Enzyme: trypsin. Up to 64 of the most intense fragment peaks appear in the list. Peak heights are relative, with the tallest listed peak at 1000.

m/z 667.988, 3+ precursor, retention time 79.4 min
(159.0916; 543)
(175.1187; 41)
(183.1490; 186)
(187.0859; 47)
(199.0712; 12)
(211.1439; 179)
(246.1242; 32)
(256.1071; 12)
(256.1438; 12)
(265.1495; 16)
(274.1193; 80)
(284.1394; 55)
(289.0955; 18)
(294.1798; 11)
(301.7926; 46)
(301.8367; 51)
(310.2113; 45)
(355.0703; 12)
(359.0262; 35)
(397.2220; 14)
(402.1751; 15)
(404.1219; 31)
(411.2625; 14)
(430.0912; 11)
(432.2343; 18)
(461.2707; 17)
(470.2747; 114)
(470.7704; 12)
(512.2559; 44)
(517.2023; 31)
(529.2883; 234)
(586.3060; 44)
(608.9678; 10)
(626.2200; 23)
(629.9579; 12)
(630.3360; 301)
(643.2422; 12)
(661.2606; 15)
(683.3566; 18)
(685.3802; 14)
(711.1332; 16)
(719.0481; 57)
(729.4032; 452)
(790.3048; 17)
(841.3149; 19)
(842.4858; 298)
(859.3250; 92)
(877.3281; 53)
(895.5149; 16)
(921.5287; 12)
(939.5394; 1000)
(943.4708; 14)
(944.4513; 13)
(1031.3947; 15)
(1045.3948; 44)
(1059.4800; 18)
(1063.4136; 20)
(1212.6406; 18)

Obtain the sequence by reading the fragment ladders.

The precursor m/z of 667.988 at charge 3+ translates to a neutral mass of 2000.942 Da.

We read the y series from the C-terminus, starting from water plus a proton (19.018):
y1 175.1187: +156.1009 = R
y3 432.2343: +257.1156 = a gap consistent with A + W, or E + Q
y4 529.2883: +97.0540 = P
y5 630.3360: +101.0477 = T
y6 729.4032: +99.0672 = V
y7 842.4858: +113.0826 = L/I
y8 939.5394: +97.0536 = P
y10 1212.6406: +273.1012 = a gap consistent with C(+57.02) + L/I, or S + W
Whole peptide (MH+) minus the last y ion: 789.31 = a gap, not read here

b ladder from the N-terminus, baseline proton = 1.007:
b2 274.1193: +273.1120 = a gap consistent with C(+57.02) + L/I, or S + W
b3 402.1751: +128.0558 = Q
b4 517.2023: +115.0272 = D
b6 661.2606: +144.0583 = a gap consistent with G + S
b7 790.3048: +129.0442 = E
b8 877.3281: +87.0233 = S
b9 1063.4136: +186.0855 = W

These singly charged ions give only part of the sequence: <gap 273.1120>QD<gap 144.0583>ESWPLVTP<gap 257.1156>R. Leu and Ile weigh the same, so both are written L.

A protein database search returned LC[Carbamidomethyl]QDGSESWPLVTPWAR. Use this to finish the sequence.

Gap 273.1120 -> LC[Carbamidomethyl] (273.115)
Gap 144.0583 -> GS (144.053)
Gap 257.1156 -> WA (257.116)
Total: 2000.941 Da calculated, 2000.942 Da from the precursor.

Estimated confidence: very strong, 99%
Peak annotations: 159.0916 (immonium W), 175.1187 (y1), 183.1490 (internal PL-CO), 211.1439 (internal PL), 246.1242 (a2), 256.1071 (b2-H2O), 256.1438 (internal WP-CO), 265.1495 (y4(2+)), 274.1193 (b2), 284.1394 (internal WP), 289.0955 (internal C[Carbamidomethyl]Q), 310.2113 (internal PLV), 397.2220 (internal WPL), 402.1751 (b3), 404.1219 (internal C[Carbamidomethyl]QD), 411.2625 (internal PLVT), 432.2343 (y3), 461.2707 (y8-H2O(2+)), 470.2747 (y8(2+)), 512.2559 (y4-NH3), 517.2023 (b4), 529.2883 (y4), 630.3360 (y5), 643.2422 (b6-H2O), 661.2606 (b6), 729.4032 (y6), 790.3048 (b7), 842.4858 (y7), 859.3250 (b8-H2O), 877.3281 (b8), 921.5287 (y8-H2O), 939.5394 (y8), 1045.3948 (b9-H2O), 1063.4136 (b9), 1212.6406 (y10)